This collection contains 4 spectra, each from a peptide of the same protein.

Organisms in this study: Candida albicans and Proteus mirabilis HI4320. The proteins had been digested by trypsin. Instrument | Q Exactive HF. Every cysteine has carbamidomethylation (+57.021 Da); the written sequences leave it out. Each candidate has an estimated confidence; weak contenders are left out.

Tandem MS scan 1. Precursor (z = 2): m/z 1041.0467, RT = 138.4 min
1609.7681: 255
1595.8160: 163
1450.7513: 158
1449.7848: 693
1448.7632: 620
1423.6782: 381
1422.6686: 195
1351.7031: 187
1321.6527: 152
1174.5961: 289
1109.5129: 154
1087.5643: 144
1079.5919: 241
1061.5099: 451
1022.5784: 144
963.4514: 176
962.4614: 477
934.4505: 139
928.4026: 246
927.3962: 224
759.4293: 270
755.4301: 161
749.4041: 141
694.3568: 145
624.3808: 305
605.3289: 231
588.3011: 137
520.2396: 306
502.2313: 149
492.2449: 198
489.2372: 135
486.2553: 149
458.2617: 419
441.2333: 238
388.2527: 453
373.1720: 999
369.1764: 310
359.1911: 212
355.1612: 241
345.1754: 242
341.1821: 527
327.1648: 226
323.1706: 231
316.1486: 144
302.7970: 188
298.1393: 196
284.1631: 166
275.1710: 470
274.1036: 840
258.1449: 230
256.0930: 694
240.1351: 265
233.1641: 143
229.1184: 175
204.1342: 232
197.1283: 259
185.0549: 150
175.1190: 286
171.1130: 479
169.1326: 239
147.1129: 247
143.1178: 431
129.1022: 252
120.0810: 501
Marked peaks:
ion	m/z
y1 +K	147.1129
y2 +G	204.1342
y3 +A	275.1710
y4 +I	388.2527
y6 +HV	624.3808
y7 +M	755.4301
y10 +GPL	1022.5784
y11 +G	1079.5919
y14 +GSQ	1351.7031
y15 +P	1448.7632
y16 +F	1595.8160
b2 +LN(deam)	229.1184
b3 +S	316.1486
b5 +AV	486.2553
y1-H2O	129.1022
y3-NH3	258.1449
b3-H2O	298.1393
b4-H2O	369.1764
a5	458.2617
int N(deam)SA-H2O	256.0930
int N(deam)SA	274.1036
int N(deam)SAV	373.1720
F immonium	120.0810
ID: LN(deam)SAVFPGSQGGPLMHVIAGK
Conf.: very high, 98%
Other possibilities: none

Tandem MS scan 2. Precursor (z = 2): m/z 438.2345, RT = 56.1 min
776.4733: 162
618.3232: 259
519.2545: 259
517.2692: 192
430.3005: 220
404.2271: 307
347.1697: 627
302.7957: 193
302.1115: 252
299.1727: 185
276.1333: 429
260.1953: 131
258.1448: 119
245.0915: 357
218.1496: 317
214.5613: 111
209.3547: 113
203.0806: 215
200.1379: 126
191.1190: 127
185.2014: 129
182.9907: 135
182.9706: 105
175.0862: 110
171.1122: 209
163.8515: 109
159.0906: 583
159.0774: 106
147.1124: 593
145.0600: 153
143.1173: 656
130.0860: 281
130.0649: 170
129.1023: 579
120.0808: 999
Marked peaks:
ion	m/z
y1 +K	147.1124
y2 +A	218.1496
y3 +W	404.2271
y4 +D	519.2545
y5 +V	618.3232
b2 +SG	145.0600
b3 +L	258.1448
y1-H2O	129.1023
y1-NH3	130.0860
y2-H2O	200.1379
W immonium	159.0906
ID: SGLVDWAK
Conf.: very high, 99%
Other possibilities: none

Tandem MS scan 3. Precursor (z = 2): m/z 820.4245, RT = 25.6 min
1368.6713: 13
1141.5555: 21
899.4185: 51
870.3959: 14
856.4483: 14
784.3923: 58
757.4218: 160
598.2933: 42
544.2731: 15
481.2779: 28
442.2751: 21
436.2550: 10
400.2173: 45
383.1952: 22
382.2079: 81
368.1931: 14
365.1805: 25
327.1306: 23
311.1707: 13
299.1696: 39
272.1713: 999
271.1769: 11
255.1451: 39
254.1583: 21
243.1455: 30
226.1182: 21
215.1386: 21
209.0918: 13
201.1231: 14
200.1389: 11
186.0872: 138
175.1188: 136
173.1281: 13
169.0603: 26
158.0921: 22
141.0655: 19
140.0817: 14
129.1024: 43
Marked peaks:
ion	m/z
y1 +R	175.1188
y2 +P	272.1713
y5 +PND	598.2933
y7 +SV	784.3923
y8 +N(deam)	899.4185
y10 +NK	1141.5555
b2 +AN	186.0872
b3 +I	299.1696
b4 +T	400.2173
b8	856.4483
b13	1368.6713
y2-H2O	254.1583
y2-NH3	255.1451
b2-NH3	169.0603
b4-H2O	382.2079
b4-NH3	383.1952
b5-H2O	481.2779
a2	158.0921
a3	271.1769
int TV-CO	173.1281
int TV	201.1231
int IT	215.1386
int NK	243.1455
int VPN	311.1707
int PND	327.1306
ID: ANITVNKN(deam)SVPNDPR
Conf.: very high, 98%
Other possibilities: none

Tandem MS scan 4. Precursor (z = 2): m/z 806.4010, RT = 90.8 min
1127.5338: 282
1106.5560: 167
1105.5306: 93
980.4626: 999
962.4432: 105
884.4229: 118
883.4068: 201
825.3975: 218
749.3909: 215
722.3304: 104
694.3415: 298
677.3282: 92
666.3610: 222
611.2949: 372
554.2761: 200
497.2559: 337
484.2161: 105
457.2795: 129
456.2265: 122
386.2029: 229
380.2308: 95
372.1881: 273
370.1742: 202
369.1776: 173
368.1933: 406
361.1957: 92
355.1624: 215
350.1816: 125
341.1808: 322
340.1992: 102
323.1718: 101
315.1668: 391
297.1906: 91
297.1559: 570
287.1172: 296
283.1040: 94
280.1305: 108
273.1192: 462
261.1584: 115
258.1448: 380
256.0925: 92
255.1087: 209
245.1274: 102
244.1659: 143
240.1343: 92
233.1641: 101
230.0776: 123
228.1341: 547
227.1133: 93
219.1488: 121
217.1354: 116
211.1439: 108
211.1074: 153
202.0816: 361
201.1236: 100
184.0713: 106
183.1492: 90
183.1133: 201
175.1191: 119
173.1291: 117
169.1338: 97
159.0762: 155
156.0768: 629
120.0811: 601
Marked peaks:
ion	m/z
y1 +H	156.0768
y2 +M	287.1172
y4 +PL	497.2559
y5 +G	554.2761
y6 +G	611.2949
y9 +GSQ	883.4068
y10 +P	980.4626
y11 +F	1127.5338
b2 +LN	228.1341
b3 +S	315.1668
b4 +A	386.2029
y7-NH3	722.3304
y10-H2O	962.4432
b2-NH3	211.1074
b3-H2O	297.1559
b4-H2O	368.1933
b4-NH3	369.1776
int SA	159.0762
int PL-CO	183.1492
int NS-H2O	184.0713
int NS	202.0816
int PL	211.1439
int FP-CO	217.1354
int SAV-H2O	240.1343
int FP	245.1274
int NSA-H2O	255.1087
int SAV	258.1448
int NSA	273.1192
int PGSQ	370.1742
int NSAV	372.1881
int PGSQGG	484.2161
F immonium	120.0811
ID: LNSAVFPGSQGGPLMH
Conf.: very high, 99%
Other possibilities: none

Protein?
Serine hydroxymethyltransferase (glyA, B4EZV5, Proteus mirabilis).

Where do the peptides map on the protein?
SGLVDWAK (178-185), LNSAVFPGSQGGPLMH (252-267), LNSAVFPGSQGGPLMHVIAGK (252-272), ANITVNKNSVPNDPR (340-354).

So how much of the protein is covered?
covered=44; length=417 residues; coverage=11%